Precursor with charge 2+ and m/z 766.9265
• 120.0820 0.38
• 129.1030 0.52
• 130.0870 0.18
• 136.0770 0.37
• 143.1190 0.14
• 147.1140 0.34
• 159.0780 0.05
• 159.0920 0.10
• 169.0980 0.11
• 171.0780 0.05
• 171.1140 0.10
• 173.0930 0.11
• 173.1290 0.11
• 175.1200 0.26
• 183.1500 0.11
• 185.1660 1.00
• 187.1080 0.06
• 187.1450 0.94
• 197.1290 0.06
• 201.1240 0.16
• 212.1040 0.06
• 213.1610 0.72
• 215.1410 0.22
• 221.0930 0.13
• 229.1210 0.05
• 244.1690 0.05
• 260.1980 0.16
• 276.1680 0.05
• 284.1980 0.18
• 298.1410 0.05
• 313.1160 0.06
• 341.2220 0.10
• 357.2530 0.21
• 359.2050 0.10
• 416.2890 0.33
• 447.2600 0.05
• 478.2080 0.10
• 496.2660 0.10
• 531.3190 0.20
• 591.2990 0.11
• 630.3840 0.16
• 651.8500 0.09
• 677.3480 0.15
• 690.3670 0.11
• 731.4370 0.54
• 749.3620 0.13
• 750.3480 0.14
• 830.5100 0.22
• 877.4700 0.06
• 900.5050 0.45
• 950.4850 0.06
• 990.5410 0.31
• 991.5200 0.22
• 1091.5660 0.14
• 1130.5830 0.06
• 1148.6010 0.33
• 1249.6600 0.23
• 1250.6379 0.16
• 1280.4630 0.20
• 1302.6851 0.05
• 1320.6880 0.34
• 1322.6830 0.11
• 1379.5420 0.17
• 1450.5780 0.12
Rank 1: LVATGTC[Carbamidomethyl]VTVDGVLK
Probability correct: 99%
Theoretical neutral mass: 1531.8280 Da | Error: +6.8 ppm | Share of listed intensity explained: 53% | Bond coverage: 12 of 14 | Residues whose order the peaks leave open: L1-V2, G12-V13
Interpreted peaks:
185.1660,a2
213.1610,b2
731.4370,y7
129.1030,y1-18
1320.6880,y13
147.1140,y1
416.2890,y4
1148.6010,y11
990.5410,y9
1249.6600,y12
830.5100,y8
531.3190,y5
130.0870,y1-17
284.1980,b3
260.1980,y2
630.3840,y6
201.1240,internal VT
143.1190,internal VA-28
1091.5660,y10
173.1290,internal VT-28
173.0930,internal AT
171.1140,internal VA
651.8500,y13-18^2+
1130.5830,y11-18
159.0780,internal TG
1302.6851,y13-18

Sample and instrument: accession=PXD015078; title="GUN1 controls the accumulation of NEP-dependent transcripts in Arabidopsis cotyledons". The sample under study is from Arabidopsis thaliana. Experimental condition: strain: Col-0; genotype: wild type; material: seedlings (cotyledons); treatment: lincomycin; time: 6 days after sowing; extract: soluble protein fraction. Cleaved with trypsin. Instrument = Q Exactive.